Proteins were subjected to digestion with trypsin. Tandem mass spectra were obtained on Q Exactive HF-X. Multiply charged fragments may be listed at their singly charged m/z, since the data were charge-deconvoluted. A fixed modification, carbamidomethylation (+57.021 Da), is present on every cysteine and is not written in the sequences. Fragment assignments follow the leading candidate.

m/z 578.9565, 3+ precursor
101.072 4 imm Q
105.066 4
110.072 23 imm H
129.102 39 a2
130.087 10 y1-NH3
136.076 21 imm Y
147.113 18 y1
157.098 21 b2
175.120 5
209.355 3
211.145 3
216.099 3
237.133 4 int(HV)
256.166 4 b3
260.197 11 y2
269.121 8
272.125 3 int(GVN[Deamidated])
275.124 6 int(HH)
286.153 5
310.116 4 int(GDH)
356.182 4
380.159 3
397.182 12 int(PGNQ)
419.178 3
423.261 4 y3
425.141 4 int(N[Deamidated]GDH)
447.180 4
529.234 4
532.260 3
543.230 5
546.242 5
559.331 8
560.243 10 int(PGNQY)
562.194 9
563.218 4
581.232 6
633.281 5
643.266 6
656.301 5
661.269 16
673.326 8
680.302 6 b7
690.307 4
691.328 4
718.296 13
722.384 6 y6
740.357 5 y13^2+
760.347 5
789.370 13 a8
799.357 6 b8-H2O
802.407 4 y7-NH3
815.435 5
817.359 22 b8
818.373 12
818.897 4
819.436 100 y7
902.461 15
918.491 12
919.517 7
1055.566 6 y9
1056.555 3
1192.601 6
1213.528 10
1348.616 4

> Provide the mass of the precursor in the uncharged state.
Take the m/z, subtract 1.00728, multiply what remains by 3, and you get 1733.848 Da.

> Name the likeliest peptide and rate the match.
  VGVN[Deamidated]GDHHVPGNQYLK - 0.95